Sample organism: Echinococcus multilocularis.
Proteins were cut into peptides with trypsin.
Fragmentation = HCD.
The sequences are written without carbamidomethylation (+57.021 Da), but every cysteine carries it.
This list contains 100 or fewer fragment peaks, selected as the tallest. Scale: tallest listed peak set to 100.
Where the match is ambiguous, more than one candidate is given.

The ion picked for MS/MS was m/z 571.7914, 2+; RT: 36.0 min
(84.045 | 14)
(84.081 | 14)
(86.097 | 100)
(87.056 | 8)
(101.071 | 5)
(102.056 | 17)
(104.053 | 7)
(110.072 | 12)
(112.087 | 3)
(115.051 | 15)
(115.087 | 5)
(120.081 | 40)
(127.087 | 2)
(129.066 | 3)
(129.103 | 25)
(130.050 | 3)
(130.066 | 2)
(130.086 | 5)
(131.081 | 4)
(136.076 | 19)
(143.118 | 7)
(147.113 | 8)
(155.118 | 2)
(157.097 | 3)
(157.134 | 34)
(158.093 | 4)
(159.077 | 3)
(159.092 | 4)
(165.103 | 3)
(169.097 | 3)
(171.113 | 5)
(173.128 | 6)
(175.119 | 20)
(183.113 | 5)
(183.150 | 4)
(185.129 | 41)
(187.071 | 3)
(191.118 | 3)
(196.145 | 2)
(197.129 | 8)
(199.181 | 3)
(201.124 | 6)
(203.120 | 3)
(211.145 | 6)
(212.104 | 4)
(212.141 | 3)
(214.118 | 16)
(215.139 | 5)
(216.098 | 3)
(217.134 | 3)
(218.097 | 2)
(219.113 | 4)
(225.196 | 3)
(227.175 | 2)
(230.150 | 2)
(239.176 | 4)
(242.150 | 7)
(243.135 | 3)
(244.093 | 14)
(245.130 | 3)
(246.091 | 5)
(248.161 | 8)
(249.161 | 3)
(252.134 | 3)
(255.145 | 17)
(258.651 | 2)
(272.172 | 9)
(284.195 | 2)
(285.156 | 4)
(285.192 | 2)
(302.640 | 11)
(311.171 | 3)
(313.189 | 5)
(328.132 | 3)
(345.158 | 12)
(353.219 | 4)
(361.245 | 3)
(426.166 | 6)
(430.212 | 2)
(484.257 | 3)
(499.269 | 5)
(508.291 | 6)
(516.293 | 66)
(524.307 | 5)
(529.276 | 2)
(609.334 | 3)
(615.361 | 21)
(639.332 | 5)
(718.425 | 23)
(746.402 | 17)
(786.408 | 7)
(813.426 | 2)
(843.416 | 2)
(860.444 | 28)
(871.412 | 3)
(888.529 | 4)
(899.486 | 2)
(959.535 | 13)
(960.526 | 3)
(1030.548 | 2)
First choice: GGELFDYLTK - almost certain
Modified residues: none
Calculated mass: 1141.5655 Da
Precursor mass error: +2.4 ppm
Backbone bonds with an ion: 8 of 9
From protein: phosphorylase kinase (EmuJ_001095600, A0A068YEL2)
Taxon: Echinococcus multilocularis
Neutral mass: 1141.568 Da
Residues the ladder does not order: none
Marked peaks:
imm. E-H2O	84.045
imm. K-NH3	84.081
imm. L/I	86.097
a2+	87.056
imm. E	102.056
b2+	115.051
imm. F	120.081
y1-H2O+	129.103
y1-NH3+	130.086
imm. Y	136.076
y1+	147.113
a3+	216.098
y2-H2O+	230.150
b3+	244.093
y2+	248.161
y5-H2O++	311.171
y3+	361.245
FDY internal	426.166
y4+	524.307
y5+	639.332
y6+	786.408
y7+	899.486